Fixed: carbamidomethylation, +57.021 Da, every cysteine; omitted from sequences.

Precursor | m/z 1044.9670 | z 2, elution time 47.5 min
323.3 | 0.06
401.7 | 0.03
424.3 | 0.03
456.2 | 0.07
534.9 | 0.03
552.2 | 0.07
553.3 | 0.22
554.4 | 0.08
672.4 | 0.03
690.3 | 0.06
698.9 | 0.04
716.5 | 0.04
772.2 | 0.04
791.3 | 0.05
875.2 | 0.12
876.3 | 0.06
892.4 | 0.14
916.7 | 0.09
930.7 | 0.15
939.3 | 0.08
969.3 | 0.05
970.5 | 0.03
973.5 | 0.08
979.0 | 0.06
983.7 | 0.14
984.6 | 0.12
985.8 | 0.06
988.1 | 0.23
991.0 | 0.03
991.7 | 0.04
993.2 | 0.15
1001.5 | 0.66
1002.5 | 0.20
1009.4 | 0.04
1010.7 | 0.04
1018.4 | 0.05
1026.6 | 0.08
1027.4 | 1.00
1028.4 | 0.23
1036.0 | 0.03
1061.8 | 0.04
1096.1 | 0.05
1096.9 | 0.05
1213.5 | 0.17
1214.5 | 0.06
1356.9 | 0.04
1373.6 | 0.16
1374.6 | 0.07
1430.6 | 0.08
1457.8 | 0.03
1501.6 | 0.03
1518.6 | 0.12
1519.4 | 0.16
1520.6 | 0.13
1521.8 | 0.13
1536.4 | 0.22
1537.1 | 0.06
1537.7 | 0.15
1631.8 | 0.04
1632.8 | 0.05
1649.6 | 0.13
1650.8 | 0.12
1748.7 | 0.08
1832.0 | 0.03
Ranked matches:
#1 NPEVEFCGYTTTHPSESK(+6.02) [confident, 99%]
Elemental formula: C83[13C]6H131N23O33S | Calculated mass: 2087.9202 Da | Precursor error: -0.3 ppm | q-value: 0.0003 | From protein: DNA-directed RNA polymerases I and III subunit RPAC2 (Polr1d, P97304) | Measured neutral mass: 2087.919 Da
Peak annotations: {"y4": 456.2, "b5-17": 552.2, "y5": 553.3, "y5 iso1": 554.4, "y6-18": 672.4, "y6": 690.3, "y7": 791.3, "y15(2+)": 875.2, "b7": 876.3, "y8": 892.4, "y16(2+)": 939.3, "y17-18(2+)": 979.0, "y17(2+)": 988.1, "y9": 993.2, "prec-18(2+)": 1036.0, "y11": 1213.5, "y11 iso1": 1214.5, "y12": 1373.6, "y12 iso1": 1374.6, "b13-18": 1518.6, "y13": 1520.6, "y13 iso1": 1521.8, "y14-18": 1631.8, "y14-17": 1632.8, "y14": 1649.6, "y14 iso1": 1650.8, "y15": 1748.7}

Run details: Organism: Mus musculus. Experimental condition: strain: TtT/GF; material: cultured cells; silac mix: vehicle (light) and TGFβ (heavy); fraction: fraction 5. The proteins underwent trypsin digestion. The instrument in this experiment was LTQ Orbitrap. Fragment m/z values are accurate only to about 0.5.